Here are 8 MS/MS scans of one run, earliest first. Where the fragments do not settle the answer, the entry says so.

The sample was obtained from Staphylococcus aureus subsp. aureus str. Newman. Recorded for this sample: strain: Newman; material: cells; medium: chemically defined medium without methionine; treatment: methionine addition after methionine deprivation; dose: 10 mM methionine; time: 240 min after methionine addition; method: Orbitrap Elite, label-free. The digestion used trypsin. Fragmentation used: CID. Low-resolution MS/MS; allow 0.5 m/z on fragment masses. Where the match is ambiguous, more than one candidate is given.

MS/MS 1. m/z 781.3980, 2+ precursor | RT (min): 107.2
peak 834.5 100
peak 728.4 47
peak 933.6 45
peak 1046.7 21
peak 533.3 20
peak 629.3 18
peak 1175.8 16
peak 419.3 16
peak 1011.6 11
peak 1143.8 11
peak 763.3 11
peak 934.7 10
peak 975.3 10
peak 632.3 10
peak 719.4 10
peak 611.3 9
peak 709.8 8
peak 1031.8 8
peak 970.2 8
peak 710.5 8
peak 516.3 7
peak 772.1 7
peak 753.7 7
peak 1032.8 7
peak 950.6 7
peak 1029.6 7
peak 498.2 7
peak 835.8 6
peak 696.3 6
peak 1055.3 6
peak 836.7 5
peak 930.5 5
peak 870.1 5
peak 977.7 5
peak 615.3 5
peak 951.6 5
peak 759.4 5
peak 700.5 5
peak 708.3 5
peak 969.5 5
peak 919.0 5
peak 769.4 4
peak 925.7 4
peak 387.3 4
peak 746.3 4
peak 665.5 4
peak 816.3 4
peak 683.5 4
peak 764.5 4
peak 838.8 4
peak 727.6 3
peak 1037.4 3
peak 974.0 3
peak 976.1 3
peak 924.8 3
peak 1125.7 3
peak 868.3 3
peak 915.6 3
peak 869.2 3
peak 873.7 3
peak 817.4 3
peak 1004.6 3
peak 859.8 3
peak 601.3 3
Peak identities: [(387.3, "b4+"), (419.3, "y3+"), (498.2, "b5-H2O+"), (533.3, "y4+"), (601.3, "a6+"), (611.3, "b6-H2O+"), (629.3, "b6+"), (632.3, "y5+"), (709.8, "y12++"), (719.4, "y6+"), (728.4, "b7+"), (834.5, "y7+"), (915.6, "y8-H2O+"), (930.5, "b9+"), (933.6, "y8+"), (934.7, "y8+ 13C"), (1011.6, "b10-H2O+"), (1046.7, "y9+"), (1125.7, "b11-H2O+"), (1175.8, "y10+")]
Suggested sequence: SGEIELVN[Deamidated]SVNPFR - 99%
Precursor mass error: +2.0 ppm; Explained intensity: 61%; Protein match: Threonine synthase (thrC, A0A0H3KG89); Organism: Staphylococcus aureus; Residues whose order the peaks leave open: S1-G2, E3-I4, P12-R14

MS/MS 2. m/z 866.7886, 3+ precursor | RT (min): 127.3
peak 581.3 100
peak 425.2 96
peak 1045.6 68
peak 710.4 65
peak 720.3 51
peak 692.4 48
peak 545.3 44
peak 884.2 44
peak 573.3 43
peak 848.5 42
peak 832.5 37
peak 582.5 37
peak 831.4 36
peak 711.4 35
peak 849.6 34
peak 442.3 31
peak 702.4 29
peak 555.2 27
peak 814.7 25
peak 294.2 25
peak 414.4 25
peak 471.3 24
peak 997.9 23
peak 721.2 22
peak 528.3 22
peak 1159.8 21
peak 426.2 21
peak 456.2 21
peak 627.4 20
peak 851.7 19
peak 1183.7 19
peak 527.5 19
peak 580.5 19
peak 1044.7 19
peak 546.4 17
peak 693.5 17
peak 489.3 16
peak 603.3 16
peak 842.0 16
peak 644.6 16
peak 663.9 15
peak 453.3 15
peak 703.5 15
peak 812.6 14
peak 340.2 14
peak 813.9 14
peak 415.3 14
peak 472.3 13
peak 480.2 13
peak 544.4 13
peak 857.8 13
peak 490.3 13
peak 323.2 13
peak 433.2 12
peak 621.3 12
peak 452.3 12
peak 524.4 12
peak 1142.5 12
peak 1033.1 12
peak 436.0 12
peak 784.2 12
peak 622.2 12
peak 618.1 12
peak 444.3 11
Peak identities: [(444.3, "y4-NH3+"), (580.5, "y11++"), (720.3, "b15++"), (832.5, "b9+"), (884.2, "y17++"), (997.9, "y20++"), (1033.1, "y21++"), (1045.6, "y10+"), (1142.5, "y11-NH3+")]
Suggested sequence: FEASVAGGIPIVNAINN[Deamidated]GLNANNISK - 35%; else FEASVAGGIPIVNAINNGLN[Deamidated]ANNISK - 10%; else FEASVAGGIPIVNAINNGLNAN[Deamidated]NISK - 5%; else FEASVAGGIPIVNAINNGLNANN[Deamidated]ISK - 5%; else other - 45%

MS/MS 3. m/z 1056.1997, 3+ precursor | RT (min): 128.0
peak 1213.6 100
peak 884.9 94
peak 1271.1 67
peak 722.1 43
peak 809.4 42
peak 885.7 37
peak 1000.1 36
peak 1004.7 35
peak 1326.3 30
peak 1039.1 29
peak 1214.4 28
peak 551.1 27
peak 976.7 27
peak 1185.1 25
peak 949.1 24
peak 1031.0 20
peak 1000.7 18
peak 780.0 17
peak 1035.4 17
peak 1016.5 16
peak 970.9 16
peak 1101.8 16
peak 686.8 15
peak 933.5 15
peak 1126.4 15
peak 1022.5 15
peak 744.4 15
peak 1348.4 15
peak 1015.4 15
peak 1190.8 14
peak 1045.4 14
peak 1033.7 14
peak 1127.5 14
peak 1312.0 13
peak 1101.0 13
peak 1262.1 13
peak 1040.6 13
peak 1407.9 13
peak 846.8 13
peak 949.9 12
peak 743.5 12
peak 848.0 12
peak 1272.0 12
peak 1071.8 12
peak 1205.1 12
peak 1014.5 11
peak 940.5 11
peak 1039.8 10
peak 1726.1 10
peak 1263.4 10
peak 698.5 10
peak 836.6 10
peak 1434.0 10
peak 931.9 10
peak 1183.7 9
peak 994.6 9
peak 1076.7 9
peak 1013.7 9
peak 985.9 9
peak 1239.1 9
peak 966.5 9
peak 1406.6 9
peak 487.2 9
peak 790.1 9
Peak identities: [(744.4, "y6-NH3+"), (780.0, "y13++"), (809.4, "y21+++"), (836.6, "y14++"), (884.9, "y15++"), (949.1, "y16++"), (1014.5, "y17++"), (1033.7, "b19++"), (1185.1, "y20++"), (1213.6, "y21++")]
Suggested sequence: GLAEEQNGVQLMKPIDNLDNLLDRAN[Deamidated]ER - 30%; else GLAEEQNGVQLMKPIDNLDN[Deamidated]LLDRANER - 30%; else GLAEEQNGVQLMKPIDN[Deamidated]LDNLLDRANER - 20%; else other - 20%
Protein match: Fructose-bisphosphate aldolase class 1 (fda, A6QK93); Organism: Staphylococcus aureus

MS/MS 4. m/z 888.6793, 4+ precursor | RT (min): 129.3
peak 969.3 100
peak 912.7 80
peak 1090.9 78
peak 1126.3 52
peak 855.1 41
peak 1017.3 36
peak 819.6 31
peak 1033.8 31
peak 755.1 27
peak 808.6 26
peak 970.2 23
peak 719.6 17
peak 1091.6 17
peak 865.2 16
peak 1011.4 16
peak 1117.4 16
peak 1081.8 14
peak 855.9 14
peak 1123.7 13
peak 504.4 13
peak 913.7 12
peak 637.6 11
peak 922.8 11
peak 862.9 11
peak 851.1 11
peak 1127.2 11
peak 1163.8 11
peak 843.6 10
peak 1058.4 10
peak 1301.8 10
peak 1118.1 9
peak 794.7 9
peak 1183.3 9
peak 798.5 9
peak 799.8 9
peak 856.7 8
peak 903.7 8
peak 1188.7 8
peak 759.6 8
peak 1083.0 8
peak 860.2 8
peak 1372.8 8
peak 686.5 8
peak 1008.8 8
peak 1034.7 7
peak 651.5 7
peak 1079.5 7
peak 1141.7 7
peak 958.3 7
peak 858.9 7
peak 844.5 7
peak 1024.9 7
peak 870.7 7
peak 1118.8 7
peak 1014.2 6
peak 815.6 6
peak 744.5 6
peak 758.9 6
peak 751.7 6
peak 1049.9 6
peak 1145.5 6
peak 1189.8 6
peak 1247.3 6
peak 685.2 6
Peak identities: [(504.4, "b4+"), (651.5, "b11++"), (719.6, "y11++"), (755.1, "y12++"), (808.6, "b14++"), (819.6, "y13++"), (843.6, "b7+"), (844.5, "b7+ 13C"), (855.1, "y14++"), (865.2, "b15++"), (912.7, "y15++"), (922.8, "b16++"), (958.3, "b17++"), (969.3, "y16++"), (1017.3, "y26+++"), (1033.8, "y17++"), (1058.4, "b19++"), (1090.9, "y18++"), (1123.7, "y8+"), (1126.3, "y19++"), (1188.7, "b10+"), (1189.8, "b10+ 13C"), (1247.3, "y21++"), (1301.8, "b11+"), (1372.8, "b12+")]
Suggested sequence: FKEVPELTDEIANELDAEANTVDEYK[Carbamidomethyl]ENLR - 35%; else FKEVPELTDEIANELDAEANTVDEYKE[Carbamidomethyl]NLR - 15%; else FKEVPELTDEIANELDAEANTVDE[Carbamidomethyl]YKENLR - 15%; else FKEVPELTDEIANELDAEANTVD[Carbamidomethyl]EYKENLR - 10%; else other - 25%

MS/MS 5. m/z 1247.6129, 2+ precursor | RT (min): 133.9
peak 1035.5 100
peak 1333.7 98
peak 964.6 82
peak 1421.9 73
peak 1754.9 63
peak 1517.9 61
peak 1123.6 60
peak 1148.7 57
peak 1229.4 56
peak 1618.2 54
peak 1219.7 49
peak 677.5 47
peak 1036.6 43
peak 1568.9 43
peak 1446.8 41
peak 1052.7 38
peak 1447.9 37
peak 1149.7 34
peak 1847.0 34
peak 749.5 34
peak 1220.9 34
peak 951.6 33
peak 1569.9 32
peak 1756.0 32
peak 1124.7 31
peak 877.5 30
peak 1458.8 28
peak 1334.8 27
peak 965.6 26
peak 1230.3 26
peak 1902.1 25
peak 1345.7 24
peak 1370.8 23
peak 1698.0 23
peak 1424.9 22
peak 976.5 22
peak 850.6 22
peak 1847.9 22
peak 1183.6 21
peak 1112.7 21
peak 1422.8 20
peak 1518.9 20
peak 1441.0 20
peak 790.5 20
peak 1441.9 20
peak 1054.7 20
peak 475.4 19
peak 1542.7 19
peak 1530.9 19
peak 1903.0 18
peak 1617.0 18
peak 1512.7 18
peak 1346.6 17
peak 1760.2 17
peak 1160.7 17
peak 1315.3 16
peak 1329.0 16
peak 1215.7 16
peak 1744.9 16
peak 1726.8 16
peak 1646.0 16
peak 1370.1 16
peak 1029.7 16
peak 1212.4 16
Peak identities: [(475.4, "y5+"), (677.5, "y7+"), (790.5, "y8+"), (877.5, "y9+"), (964.6, "y10+"), (965.6, "y10+ 13C"), (976.5, "b9+"), (1035.5, "y11+"), (1036.6, "y11+ 13C"), (1148.7, "y12+"), (1149.7, "y12+ 13C"), (1160.7, "b11+"), (1219.7, "y13+"), (1220.9, "y13+ 13C"), (1333.7, "y14+"), (1334.8, "y14+ 13C"), (1345.7, "b13+"), (1346.6, "b13+ 13C"), (1446.8, "y15+"), (1447.9, "y15+ 13C"), (1458.8, "b14+"), (1512.7, "b15-NH3+"), (1517.9, "y16+"), (1518.9, "y16+ 13C"), (1646.0, "y17+"), (1760.2, "y18+"), (1847.0, "y19+"), (1847.9, "y19+ 13C")]
Suggested sequence: ATSNIC[Carbamidomethyl]SNQALNALASSIAMSALGK via the M+1 peak - 85%; else other - 15%
Explained intensity: 51%; Protein match: Probable glycine dehydrogenase (decarboxylating) subunit 1 (gcvPA, P64217); Organism: Staphylococcus aureus; Residues whose order the peaks leave open: A1-C6, A19-M20, S21-K25

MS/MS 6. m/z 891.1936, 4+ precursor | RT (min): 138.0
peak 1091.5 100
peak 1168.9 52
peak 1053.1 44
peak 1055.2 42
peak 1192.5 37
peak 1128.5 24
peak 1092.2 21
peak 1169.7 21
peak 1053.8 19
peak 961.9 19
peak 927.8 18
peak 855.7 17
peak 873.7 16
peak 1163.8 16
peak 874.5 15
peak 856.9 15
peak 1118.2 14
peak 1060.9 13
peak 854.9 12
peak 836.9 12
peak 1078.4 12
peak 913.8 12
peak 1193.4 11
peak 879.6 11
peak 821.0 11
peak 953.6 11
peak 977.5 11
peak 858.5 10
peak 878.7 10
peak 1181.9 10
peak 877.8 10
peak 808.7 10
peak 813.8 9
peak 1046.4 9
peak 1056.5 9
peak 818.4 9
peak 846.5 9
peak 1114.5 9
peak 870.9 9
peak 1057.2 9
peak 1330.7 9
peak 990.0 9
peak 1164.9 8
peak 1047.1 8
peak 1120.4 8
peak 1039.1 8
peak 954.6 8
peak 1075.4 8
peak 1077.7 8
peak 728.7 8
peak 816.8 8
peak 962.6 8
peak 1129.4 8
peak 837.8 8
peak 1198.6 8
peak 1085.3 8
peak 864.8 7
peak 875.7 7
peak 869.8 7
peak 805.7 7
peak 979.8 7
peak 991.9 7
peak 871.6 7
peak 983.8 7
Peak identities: none made
Suggested sequence: none found

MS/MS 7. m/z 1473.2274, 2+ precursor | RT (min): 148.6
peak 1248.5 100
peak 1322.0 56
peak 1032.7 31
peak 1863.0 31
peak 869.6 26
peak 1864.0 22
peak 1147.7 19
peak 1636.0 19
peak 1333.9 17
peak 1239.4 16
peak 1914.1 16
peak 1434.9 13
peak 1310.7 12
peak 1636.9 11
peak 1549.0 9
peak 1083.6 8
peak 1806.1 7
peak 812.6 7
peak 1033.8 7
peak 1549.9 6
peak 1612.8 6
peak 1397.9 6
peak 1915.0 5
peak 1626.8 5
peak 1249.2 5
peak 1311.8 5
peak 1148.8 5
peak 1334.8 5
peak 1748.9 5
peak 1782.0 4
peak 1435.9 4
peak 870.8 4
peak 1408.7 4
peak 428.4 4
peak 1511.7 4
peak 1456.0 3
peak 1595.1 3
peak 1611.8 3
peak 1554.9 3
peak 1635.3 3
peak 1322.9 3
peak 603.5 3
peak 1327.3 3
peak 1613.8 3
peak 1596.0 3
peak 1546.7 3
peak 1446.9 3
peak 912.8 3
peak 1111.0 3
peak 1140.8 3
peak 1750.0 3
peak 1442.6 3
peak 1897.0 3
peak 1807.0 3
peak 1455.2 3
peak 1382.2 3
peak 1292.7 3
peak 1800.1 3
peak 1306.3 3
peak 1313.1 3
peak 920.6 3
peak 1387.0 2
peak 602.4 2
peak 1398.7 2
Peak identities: [(428.4, "y3-H2O+"), (602.4, "y5+"), (812.6, "y7+"), (869.6, "y8+"), (870.8, "y8+ 13C"), (920.6, "b9+"), (1032.7, "y9+"), (1033.8, "y9+ 13C"), (1083.6, "b10+"), (1140.8, "b11+"), (1147.7, "y10+"), (1148.8, "y10+ 13C"), (1239.4, "y23-H2O++"), (1248.5, "y23++"), (1292.7, "b13-H2O+"), (1310.7, "b13+"), (1311.8, "b13+ 13C"), (1322.0, "y24++"), (1333.9, "y11+"), (1334.8, "y11+ 13C"), (1397.9, "b14+"), (1398.7, "b14+ 13C"), (1434.9, "y12+"), (1435.9, "y12+ 13C"), (1511.7, "b15+"), (1549.0, "y13+"), (1549.9, "y13+ 13C"), (1612.8, "b16+"), (1613.8, "b16+ 13C"), (1636.0, "y14+"), (1636.9, "y14+ 13C"), (1748.9, "y15+"), (1750.0, "y15+ 13C"), (1782.0, "b17-NH3+"), (1806.1, "y16+"), (1807.0, "y16+ 13C"), (1863.0, "y17+"), (1864.0, "y17+ 13C"), (1897.0, "b18-NH3+"), (1914.1, "b18+"), (1915.0, "b18+ 13C")]
Suggested sequence: GFVFPGSDIYGGLSNTWDYGPLGVE[Carbamidomethyl]LK - 55%; else GFVFPGSDIYGGLSNTWDYGPLGVELK[Carbamidomethyl] - 15%; else other - 30%

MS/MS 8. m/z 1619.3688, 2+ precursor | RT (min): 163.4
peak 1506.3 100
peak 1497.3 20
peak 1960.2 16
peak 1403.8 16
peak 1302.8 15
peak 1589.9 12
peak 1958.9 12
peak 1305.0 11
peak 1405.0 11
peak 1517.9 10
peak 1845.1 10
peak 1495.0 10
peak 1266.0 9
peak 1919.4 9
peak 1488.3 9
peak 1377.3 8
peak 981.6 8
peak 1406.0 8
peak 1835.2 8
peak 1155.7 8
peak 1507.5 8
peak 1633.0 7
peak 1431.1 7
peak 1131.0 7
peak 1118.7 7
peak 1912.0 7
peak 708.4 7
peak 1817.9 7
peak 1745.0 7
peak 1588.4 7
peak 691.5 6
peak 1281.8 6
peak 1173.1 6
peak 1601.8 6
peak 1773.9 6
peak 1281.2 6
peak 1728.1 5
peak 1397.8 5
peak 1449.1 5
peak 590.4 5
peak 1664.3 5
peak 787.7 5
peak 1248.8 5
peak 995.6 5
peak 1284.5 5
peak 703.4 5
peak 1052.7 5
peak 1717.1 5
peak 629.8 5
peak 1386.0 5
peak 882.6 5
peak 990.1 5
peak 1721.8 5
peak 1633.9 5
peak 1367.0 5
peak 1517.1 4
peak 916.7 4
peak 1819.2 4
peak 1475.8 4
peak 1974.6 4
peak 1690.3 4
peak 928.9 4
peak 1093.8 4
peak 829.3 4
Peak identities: [(590.4, "y6+"), (691.5, "b7-NH3+"), (703.4, "y7+"), (708.4, "b7+"), (882.6, "a9+"), (981.6, "b10+"), (1266.0, "y25++"), (1302.8, "y13+"), (1403.8, "y14+"), (1405.0, "y14+ 13C"), (1475.8, "b15-H2O+"), (1506.3, "y30++"), (1517.1, "y15+"), (1589.9, "b16-NH3+"), (1721.8, "b17+"), (1745.0, "y17+"), (1817.9, "b18-NH3+"), (1835.2, "b18+"), (1958.9, "y19+")]
Suggested sequence: NIPGVQVTTAQGLN[Deamidated]VLDITNADSLVITEAAAK - 55%; else NIPGVQVTTAQ[Deamidated]GLNVLDITNADSLVITEAAAK - 25%; else other - 20%